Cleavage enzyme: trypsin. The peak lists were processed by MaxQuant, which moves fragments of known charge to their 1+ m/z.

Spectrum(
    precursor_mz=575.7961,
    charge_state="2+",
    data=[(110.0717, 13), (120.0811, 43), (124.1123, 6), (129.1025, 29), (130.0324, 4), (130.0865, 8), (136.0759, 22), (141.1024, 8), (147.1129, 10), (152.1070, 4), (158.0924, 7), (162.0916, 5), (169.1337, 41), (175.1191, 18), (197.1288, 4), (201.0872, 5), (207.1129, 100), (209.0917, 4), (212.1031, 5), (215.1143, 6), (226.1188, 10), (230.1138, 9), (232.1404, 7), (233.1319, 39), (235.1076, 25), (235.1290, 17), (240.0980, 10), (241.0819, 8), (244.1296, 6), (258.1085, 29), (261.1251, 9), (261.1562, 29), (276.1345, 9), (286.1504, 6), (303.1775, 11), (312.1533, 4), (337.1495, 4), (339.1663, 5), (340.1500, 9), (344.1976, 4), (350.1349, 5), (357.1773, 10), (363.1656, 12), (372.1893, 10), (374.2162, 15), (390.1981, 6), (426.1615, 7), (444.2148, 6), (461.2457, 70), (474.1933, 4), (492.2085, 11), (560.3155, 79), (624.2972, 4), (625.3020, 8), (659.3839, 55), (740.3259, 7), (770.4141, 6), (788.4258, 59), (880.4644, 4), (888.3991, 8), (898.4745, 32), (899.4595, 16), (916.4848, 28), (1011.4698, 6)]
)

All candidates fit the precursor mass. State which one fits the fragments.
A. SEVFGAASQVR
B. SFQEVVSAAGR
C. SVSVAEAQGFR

SFQEVVSAAGR, labeled B.

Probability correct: 99%
Fragment ions: 175.1191 y1 +R | 232.1404 y2 +G | 303.1775 y3 +A | 374.2162 y4 +A | 461.2457 y5 +S | 560.3155 y6 +V | 659.3839 y7 +V | 788.4258 y8 +E | 916.4848 y9 +Q | 235.1076 b2 +SF | 363.1656 b3 +Q | 492.2085 b4 +E | 158.0924 y1-NH3 | 215.1143 y2-NH3 | 286.1504 y3-NH3 | 770.4141 y8-H2O | 898.4745 y9-H2O | 899.4595 y9-NH3 | 474.1933 b4-H2O | 207.1129 a2 | 212.1031 int. SAA-H2O | 230.1138 int. SAA | 240.0980 int. QE-H2O | 258.1085 int. QE | 276.1345 int. FQ | 339.1663 int. QEV-H2O | 357.1773 int. QEV | 120.0811 Imm-F